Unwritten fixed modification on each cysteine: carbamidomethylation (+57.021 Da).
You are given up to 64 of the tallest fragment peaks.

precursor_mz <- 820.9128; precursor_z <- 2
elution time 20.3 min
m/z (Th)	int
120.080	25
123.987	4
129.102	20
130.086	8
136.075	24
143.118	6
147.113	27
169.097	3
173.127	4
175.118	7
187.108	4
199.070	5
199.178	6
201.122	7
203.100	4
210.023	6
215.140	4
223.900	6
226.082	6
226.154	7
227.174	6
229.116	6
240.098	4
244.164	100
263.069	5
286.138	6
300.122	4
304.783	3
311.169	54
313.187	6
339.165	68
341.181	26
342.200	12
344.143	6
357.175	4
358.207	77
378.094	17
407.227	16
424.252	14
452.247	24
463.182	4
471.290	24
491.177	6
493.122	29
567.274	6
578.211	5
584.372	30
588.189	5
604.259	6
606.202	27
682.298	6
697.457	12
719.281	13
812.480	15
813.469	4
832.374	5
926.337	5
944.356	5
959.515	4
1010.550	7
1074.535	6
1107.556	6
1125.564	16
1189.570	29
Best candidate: [Gln->pyro-Glu]-QNLLDDM[Oxidation]DIIINPK (99%)
Modifications: cyclisation to pyroglutamate on the N-terminus and oxidation on M7 | Molecular formula: C71H117N17O25S | Precursor error: -1.0 ppm | Explained intensity: 76% | Backbone bonds with an ion: 12 of 13 | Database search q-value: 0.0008 | Protein: UTP--glucose-1-phosphate uridylyltransferase 2 (ugpB, Q54YZ0)
Fragment ions: 244.164 (y2); 358.207 (y3); 339.165 (b3); 311.169 (a3); 584.372 (y5); 493.122 (int. DDM[Oxidation]D); 1189.570 (y10); 147.113 (y1); 341.181 (y3-NH3); 471.290 (y4); 452.247 (b4); 129.102 (y1-H2O); 378.094 (int. DDM[Oxidation]); 1125.564 (y10-CH4SO); 812.480 (y7); 424.252 (a4); 342.200 (int. LLD); 697.457 (y6); 130.086 (y1-NH3); 201.122 (int. LD-CO); 1010.550 (y9-CH4SO); 226.154 (y2-H2O); 226.082 (b2); 229.116 (int. LD); 491.177 (int. LDDM[Oxidation]); 344.143 (int. LDD); 682.298 (b6); 1074.535 (y9); 227.174 (int. LL); 199.178 (int. LL-CO); 567.274 (b5); 944.356 (b8); 263.069 (int. DM[Oxidation]); 959.515 (y8)

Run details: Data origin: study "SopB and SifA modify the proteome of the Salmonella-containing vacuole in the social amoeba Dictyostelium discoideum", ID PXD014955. Species in the dataset: Dictyostelium discoideum and Salmonella enterica subsp. enterica serovar Typhimurium str. 14028S. Experimental condition: fraction: gel slice 5. The peptides come from proteins digested with trypsin. MS instrument: Q Exactive | fragmentation: HCD.